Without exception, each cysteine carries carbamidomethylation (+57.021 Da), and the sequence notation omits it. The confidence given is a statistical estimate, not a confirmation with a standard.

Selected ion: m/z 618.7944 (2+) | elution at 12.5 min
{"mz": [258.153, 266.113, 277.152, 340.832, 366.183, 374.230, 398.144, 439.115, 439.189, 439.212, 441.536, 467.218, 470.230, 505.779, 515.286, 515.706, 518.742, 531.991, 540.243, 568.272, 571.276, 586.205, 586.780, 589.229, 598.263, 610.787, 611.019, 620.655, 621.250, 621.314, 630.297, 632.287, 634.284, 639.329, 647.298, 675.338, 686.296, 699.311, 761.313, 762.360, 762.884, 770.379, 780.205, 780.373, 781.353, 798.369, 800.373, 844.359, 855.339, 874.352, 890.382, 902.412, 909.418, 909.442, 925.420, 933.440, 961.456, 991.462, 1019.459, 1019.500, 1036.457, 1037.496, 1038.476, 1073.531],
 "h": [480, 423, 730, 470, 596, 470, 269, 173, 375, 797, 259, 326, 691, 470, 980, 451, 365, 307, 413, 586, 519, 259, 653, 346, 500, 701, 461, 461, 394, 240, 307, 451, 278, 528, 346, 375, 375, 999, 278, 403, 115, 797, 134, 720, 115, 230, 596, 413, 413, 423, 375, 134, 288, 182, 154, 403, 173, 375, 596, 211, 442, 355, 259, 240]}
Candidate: TVEHMTVYEK
How sure: 99%
Other contenders: none
Modified residues: none
Elemental formula: C54H85N13O18S
Precursor mass error: -9.2 ppm
Backbone bonds with an ion: 7 of 9
Species: Rattus norvegicus
Observed mass: 1235.574 Da
Residues whose order the peaks leave open: E3-H4, E9-K10
Labelled peaks: int(EHM) at 398.144, y3 at 439.212, b4 at 467.218, y8++ at 518.742, y9++ at 568.272, b5 at 598.263, y5-H2O at 621.314, y5 at 639.329, b6 at 699.311, y6 at 770.379, b7-H2O at 780.373, b7 at 798.369, a8 at 933.440, b8 at 961.456, y8-NH3 at 1019.459, y8 at 1036.457

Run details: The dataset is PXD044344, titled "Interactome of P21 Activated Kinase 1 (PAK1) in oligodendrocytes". The sample comes from Rattus norvegicus. The sample: material: primary oligodendrocyte culture cells; treatment: anti-PAK1 immunoprecipitation; time: 4 days in vitro; extract: PAK1 immunoprecipitate, in-gel trypsin digest. The proteins had been digested by trypsin. Mass spectrometer: timsTOF Pro.